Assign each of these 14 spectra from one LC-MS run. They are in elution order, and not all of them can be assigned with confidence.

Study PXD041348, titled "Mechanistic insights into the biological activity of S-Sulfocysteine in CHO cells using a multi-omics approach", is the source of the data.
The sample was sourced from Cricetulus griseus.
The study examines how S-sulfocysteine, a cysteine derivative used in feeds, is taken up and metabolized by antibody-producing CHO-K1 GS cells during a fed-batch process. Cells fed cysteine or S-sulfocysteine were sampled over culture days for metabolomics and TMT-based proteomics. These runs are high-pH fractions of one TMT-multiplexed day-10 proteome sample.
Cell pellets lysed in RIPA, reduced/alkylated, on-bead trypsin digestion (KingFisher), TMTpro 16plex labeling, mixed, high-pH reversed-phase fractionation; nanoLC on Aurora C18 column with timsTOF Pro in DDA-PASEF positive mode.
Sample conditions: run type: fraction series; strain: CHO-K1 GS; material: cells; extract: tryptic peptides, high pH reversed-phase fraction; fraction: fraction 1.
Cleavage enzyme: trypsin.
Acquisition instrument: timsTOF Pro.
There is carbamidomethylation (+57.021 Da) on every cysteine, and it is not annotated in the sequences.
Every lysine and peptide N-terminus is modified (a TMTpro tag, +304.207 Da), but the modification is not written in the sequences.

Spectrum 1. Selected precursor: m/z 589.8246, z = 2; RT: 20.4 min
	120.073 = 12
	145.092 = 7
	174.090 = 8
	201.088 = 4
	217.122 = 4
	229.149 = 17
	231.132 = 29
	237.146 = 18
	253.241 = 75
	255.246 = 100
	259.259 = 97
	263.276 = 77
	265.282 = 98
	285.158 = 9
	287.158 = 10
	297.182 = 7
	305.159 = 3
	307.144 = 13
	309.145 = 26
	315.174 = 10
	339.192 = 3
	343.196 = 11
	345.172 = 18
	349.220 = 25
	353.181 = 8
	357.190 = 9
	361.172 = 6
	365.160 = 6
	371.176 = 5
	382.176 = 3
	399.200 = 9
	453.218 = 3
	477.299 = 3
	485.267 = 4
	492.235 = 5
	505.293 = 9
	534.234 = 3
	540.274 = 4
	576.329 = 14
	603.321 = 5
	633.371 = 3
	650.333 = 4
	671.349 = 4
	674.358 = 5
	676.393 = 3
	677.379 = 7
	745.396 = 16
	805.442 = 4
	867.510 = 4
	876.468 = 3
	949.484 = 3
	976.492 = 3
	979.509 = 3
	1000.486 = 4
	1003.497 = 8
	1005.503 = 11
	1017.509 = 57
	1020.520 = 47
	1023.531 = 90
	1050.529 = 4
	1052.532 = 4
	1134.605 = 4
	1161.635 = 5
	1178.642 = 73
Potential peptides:
1. EAATQAQR (0.90)
Fragment matches: 357.190: y3-NH3 | 477.299: a2 | 505.293: b2 | 576.329: b3 | 603.321: y5 | 674.358: y6 | 677.379: b4 | 745.396: y7 | 805.442: b5 | 876.468: b6 | 1178.642: precursor

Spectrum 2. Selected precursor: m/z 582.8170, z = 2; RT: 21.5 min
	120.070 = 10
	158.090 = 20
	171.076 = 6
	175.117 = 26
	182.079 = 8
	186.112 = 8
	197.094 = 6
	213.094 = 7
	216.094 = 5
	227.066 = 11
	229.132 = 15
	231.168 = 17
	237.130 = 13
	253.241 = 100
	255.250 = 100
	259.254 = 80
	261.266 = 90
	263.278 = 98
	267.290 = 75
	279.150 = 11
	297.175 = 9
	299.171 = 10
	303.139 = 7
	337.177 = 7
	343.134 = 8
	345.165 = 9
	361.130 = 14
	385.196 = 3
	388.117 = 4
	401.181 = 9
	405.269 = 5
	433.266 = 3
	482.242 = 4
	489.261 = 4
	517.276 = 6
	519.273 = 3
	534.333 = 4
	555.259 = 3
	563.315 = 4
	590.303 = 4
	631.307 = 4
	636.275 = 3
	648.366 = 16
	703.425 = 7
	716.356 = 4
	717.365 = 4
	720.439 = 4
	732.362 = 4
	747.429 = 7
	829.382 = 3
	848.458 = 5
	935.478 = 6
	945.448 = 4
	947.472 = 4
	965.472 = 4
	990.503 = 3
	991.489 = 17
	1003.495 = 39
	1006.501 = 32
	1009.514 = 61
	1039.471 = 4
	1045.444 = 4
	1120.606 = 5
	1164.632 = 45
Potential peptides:
1. QTNVQDR (0.90)
Fragment matches: 158.090: y1-NH3 | 175.117: y1 | 401.181: y3-NH3 | 405.269: a1 | 433.266: b1 | 517.276: y4 | 631.307: y5 | 648.366: b3 | 732.362: y6 | 747.429: b4 | 990.503: b6

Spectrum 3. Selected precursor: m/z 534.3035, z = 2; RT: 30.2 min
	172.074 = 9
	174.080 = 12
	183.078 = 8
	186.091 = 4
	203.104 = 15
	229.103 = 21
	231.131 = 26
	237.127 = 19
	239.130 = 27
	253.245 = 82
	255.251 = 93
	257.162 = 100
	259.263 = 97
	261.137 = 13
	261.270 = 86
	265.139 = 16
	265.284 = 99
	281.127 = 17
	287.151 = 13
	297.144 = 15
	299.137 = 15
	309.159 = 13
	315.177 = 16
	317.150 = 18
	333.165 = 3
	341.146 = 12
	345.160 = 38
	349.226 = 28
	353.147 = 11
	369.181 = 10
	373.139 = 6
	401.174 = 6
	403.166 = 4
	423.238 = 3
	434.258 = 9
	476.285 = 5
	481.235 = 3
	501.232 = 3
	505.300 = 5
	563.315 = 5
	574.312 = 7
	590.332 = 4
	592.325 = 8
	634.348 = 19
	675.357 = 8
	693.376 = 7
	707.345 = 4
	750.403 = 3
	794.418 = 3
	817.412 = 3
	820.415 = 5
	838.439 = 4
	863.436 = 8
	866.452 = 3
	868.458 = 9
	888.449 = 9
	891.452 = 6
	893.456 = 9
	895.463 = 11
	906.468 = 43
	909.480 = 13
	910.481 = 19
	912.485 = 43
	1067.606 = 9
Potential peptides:
1. EASTTVR (0.90)
Fragment matches: 257.162: y2-NH3 | 434.258: b1 | 476.285: y4 | 505.300: b2 | 563.315: y5 | 574.312: b3-H2O | 592.325: b3 | 634.348: y6 | 675.357: b4-H2O | 693.376: b4 | 794.418: b5 | 1067.606: precursor

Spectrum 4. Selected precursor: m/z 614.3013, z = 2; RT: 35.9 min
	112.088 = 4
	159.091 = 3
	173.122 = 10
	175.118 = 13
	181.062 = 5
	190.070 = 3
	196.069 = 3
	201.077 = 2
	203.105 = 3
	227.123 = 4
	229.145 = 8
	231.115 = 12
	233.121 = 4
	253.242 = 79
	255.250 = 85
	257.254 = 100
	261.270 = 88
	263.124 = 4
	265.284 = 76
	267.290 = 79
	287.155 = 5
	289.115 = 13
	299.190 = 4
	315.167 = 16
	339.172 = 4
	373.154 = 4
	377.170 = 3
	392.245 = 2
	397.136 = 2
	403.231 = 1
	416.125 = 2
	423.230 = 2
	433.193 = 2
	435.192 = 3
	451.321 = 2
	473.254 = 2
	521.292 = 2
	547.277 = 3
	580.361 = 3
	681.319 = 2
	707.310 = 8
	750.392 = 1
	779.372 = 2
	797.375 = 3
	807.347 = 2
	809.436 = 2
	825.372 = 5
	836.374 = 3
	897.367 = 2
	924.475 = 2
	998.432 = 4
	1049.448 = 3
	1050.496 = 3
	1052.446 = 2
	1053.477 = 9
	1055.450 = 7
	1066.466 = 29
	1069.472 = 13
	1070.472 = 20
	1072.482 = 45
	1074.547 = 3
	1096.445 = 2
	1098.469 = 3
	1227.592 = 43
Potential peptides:
1. SECGSLDR (0.90)
Fragment matches: 112.088: Imm-R-NH3 | 175.118: y1 | 392.245: b1 | 403.231: y3 | 521.292: b2 | 547.277: y5 | 681.319: b3 | 707.310: y6 | 797.375: a5 | 807.347: b5-H2O | 825.372: b5 | 1053.477: b7 | 1227.592: precursor

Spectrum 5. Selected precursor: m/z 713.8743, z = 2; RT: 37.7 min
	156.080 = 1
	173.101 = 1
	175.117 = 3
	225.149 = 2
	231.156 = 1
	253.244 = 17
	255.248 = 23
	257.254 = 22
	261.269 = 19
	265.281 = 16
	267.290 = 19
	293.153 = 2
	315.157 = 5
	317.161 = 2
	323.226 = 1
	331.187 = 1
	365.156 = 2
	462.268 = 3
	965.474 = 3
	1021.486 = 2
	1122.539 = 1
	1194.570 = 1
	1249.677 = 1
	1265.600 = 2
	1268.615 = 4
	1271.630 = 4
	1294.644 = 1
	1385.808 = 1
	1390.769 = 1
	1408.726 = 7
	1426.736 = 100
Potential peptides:
1. TAQSGSELSSR (0.90)
Fragment matches: 175.117: y1 | 462.268: y4 | 965.474: b7 | 1021.486: y10

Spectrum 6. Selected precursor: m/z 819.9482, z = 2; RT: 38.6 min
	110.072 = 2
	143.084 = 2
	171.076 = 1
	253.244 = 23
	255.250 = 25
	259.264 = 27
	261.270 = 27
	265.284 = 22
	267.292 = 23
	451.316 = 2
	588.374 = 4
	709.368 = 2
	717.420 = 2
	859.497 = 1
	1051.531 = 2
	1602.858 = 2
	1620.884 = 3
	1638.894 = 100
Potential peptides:
1. SESTAAAEHK (0.90)
Fragment matches: 110.072: Imm-H | 451.316: y1 | 588.374: y2 | 709.368: b4 | 717.420: y3 | 859.497: y5 | 1051.531: b8 | 1638.894: precursor

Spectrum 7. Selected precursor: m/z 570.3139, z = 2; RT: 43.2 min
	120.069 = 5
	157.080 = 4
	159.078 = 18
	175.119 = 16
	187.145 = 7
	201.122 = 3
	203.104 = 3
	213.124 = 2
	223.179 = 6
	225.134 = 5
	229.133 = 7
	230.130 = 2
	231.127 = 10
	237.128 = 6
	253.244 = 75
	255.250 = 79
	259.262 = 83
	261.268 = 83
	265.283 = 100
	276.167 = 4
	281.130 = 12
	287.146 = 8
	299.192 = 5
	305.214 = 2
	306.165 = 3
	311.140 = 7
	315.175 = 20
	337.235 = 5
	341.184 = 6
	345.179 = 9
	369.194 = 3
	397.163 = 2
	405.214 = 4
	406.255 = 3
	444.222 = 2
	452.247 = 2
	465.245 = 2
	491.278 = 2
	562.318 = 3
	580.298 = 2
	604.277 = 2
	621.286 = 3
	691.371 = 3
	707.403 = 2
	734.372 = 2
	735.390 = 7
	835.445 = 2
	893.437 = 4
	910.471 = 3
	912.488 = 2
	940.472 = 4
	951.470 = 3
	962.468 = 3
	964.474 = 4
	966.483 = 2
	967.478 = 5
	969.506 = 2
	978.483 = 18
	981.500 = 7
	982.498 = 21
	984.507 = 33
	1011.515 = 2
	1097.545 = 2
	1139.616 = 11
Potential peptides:
1. TLSEETR (0.90)
Fragment matches: 175.119: y1 | 276.167: y2 | 305.214: whole tag | 311.140: y5 2+ | 405.214: y3 | 406.255: b1 | 621.286: y5 | 734.372: y6

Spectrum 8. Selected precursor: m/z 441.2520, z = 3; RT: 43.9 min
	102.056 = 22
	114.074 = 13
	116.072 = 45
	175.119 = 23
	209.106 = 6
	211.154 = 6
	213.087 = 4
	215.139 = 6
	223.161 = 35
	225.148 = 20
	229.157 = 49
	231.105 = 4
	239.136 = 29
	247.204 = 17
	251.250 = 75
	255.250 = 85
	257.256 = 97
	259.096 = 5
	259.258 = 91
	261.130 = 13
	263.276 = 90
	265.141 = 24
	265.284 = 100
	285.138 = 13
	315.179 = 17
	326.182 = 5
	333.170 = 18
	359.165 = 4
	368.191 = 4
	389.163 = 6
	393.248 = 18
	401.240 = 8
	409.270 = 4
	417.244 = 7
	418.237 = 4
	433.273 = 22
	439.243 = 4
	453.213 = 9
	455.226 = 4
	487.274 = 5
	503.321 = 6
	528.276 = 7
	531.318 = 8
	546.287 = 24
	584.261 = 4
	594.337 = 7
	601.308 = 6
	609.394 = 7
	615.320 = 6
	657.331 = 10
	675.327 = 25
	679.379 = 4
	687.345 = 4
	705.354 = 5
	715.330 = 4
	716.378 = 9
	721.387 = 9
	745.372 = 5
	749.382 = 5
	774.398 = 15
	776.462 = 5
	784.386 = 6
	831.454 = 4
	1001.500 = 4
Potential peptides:
1. SRVEELER (0.90)
Fragment matches: 102.056: Imm-E | 175.119: y1 | 417.244: y3 | 528.276: y4-H2O | 531.318: b2-NH3 | 546.287: y4 | 675.327: y5 | 774.398: y6 | 776.462: b4

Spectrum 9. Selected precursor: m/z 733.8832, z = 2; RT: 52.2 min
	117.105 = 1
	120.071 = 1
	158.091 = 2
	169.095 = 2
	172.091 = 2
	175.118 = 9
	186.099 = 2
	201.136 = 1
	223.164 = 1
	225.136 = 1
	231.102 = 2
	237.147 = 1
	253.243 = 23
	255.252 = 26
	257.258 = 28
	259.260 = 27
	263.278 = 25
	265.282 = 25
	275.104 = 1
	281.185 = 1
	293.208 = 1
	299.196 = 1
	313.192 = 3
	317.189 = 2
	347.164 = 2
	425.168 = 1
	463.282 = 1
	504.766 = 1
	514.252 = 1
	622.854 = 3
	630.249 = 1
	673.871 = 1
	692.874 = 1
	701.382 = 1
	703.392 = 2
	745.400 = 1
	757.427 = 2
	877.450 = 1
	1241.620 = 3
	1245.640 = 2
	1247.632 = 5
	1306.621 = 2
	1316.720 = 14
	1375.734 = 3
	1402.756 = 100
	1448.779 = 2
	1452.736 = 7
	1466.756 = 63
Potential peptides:
1. M[Oxidation]EEVQAANVR (0.60)
2. anything else (0.40)
Fragment matches: 158.091: y1-NH3 | 175.118: y1 | 745.400: b4-CH4SO | 757.427: y7 | 1466.756: precursor

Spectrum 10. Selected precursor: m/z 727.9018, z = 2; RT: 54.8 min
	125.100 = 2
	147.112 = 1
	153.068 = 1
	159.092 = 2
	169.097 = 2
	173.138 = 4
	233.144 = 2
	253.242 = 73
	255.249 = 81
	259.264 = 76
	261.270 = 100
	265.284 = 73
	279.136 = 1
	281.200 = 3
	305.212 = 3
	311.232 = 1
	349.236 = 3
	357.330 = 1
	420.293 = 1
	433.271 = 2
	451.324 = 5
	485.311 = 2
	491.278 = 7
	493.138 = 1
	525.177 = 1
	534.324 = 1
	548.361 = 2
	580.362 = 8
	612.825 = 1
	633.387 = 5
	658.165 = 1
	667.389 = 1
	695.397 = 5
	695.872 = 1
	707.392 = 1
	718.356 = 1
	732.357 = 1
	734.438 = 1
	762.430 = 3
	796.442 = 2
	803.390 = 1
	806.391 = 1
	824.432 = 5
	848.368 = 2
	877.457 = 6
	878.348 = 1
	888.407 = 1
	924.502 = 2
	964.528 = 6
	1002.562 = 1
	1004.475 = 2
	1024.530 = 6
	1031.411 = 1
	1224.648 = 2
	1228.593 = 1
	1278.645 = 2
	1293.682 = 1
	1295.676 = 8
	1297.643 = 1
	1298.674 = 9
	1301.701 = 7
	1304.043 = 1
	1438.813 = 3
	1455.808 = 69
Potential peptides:
1. ADPAESEK (0.90)
Fragment matches: 305.212: whole tag | 451.324: y1 | 491.278: b2 | 580.362: y2 | 667.389: y3 | 796.442: y4 | 964.528: y6 | 1004.475: b7

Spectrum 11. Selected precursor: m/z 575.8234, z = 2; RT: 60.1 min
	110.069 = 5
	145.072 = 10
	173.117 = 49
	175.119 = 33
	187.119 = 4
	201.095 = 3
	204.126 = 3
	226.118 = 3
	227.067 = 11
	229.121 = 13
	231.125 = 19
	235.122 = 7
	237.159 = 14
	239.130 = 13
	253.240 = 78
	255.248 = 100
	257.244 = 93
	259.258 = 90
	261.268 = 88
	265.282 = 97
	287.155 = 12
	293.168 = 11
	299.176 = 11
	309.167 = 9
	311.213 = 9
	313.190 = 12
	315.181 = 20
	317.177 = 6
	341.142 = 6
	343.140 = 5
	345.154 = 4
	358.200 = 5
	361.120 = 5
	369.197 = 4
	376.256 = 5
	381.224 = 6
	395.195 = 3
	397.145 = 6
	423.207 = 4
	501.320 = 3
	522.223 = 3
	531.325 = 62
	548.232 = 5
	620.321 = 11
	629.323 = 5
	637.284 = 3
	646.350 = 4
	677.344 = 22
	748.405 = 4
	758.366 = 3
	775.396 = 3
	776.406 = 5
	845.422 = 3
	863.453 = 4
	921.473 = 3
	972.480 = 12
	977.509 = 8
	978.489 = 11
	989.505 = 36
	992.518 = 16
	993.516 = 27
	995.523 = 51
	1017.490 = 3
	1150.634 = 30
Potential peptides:
1. AEDGVSLR (0.90)
Fragment matches: 175.119: y1 | 376.256: b1 | 531.325: y5 | 620.321: b3 | 629.323: y6-NH3 | 646.350: y6 | 677.344: b4 | 758.366: y7-NH3 | 775.396: y7 | 776.406: b5 | 845.422: b6-H2O | 863.453: b6 | 1150.634: precursor

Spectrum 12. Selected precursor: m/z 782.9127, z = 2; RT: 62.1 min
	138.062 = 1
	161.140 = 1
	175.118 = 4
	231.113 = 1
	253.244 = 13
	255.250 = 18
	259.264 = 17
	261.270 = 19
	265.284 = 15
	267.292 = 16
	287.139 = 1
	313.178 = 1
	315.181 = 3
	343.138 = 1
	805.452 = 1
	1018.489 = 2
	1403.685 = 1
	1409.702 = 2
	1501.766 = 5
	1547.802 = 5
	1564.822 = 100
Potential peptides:
1. LENGSITQNER (0.90)
Fragment matches: 175.118: y1 | 287.139: y2-NH3 | 805.452: b5 | 1018.489: y9 | 1564.822: precursor

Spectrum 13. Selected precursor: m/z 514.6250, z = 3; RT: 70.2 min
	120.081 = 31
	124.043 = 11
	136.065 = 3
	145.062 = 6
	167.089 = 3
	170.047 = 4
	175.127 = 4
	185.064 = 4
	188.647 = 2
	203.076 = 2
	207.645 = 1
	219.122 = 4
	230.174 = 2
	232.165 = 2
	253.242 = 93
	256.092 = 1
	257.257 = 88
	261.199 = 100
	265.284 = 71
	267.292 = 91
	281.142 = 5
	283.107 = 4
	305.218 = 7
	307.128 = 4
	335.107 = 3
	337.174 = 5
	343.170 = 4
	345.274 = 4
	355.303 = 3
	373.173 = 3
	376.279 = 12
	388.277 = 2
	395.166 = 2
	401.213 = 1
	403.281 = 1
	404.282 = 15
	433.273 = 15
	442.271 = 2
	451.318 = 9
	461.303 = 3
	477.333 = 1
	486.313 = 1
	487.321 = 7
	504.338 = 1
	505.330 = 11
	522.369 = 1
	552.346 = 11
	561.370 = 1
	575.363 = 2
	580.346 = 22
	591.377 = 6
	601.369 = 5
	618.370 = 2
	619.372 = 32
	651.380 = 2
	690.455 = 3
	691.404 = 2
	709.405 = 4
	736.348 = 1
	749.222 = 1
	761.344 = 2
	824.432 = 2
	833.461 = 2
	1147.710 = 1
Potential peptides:
1. VTNVDEEK (0.90)
Fragment matches: 404.282: b1 | 451.318: y1 | 477.333: a2 | 487.321: b2-H2O | 505.330: b2 | 591.377: a3 | 601.369: b3-H2O | 619.372: b3 | 709.405: y3 | 824.432: y4 | 833.461: b5

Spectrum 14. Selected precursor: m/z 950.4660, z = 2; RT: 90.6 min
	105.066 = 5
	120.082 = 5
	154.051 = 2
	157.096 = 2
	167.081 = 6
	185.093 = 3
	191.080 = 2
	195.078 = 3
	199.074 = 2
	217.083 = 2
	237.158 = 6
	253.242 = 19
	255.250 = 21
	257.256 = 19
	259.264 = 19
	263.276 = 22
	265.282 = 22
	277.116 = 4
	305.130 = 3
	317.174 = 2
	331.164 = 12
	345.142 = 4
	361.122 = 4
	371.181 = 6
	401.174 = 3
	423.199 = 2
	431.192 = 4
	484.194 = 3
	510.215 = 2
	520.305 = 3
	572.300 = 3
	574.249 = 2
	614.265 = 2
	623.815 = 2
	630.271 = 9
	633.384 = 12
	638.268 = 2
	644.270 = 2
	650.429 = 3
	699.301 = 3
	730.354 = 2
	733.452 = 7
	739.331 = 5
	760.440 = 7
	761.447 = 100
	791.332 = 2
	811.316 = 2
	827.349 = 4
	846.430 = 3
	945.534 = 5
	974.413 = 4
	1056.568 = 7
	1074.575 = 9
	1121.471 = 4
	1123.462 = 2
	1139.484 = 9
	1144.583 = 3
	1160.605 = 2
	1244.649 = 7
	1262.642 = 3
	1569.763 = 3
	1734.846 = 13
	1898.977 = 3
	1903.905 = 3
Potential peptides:
1. TNLQPSESTQSQEF (0.99)
Fragment matches: 120.082: Imm-F | 157.096: internal PS-CO | 167.081: internal PS-H2O | 185.093: internal PS | 217.083: internal SE | 277.116: y2-H2O | 345.142: internal SQE | 510.215: y4 | 520.305: b2 | 630.271: internal PSESTQ | 633.384: b3 | 638.268: y5 | 733.452: a4 | 739.331: y6 | 761.447: b4 | 945.534: b6 | 1056.568: b7-H2O | 1074.575: b7 | 1121.471: y10-H2O | 1139.484: y10 | 1144.583: b8-NH3 | 1244.649: b9-H2O | 1262.642: b9 | 1734.846: b13